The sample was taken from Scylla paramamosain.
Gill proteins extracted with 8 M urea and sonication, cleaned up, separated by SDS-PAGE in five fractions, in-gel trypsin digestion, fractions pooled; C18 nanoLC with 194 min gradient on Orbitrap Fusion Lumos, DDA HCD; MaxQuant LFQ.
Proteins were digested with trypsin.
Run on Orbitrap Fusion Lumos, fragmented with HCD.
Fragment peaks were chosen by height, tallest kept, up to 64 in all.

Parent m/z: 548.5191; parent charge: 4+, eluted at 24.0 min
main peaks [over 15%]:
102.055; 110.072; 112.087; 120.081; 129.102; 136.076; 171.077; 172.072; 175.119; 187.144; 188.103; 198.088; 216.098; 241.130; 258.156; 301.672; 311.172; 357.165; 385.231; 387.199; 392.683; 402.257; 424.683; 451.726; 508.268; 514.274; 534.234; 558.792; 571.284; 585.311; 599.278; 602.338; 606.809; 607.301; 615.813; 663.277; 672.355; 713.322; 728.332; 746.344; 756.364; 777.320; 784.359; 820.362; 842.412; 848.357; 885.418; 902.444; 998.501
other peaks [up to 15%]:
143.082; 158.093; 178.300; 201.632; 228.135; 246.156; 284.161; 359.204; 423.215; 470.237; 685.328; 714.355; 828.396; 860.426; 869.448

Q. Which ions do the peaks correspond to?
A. 102.055 (imm(E)); 112.087 (imm(R-NH3)); 158.093 (y1-NH3); 172.072 (int GN); 175.119 (y1); 188.103 (int NT-CO); 198.088 (int NT-H2O); 201.632 (y3++); 216.098 (int NT); 228.135 (int LN); 241.130 (b2-NH3); 258.156 (b2); 301.672 (y5++); 359.204 (a3); 385.231 (y3-NH3); 387.199 (b3); 402.257 (y3); 423.215 (y7++); 424.683 (b7++); 451.726 (y8++); 470.237 (b4-CH4SO); 508.268 (y9++); 514.274 (y4-NH3); 534.234 (b4); 558.792 (y10++); 585.311 (y5-NH3); 599.278 (b5-CH4SO); 602.338 (y5); 606.809 (y11-H2O++); 607.301 (y11-NH3++); 615.813 (y11++); 663.277 (b5); 672.355 (y12++); 713.322 (b6-CH4SO); 714.355 (y6-NH3); 777.320 (b6); 784.359 (b7-CH4SO); 820.362 (a7); 828.396 (y7-NH3); 848.357 (b7); 885.418 (y8-NH3); 902.444 (y8); 998.501 (y9-NH3)

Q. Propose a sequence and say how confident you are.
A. {"TREM[+15.9949]ENALNTLGNEAEARR": "secure"}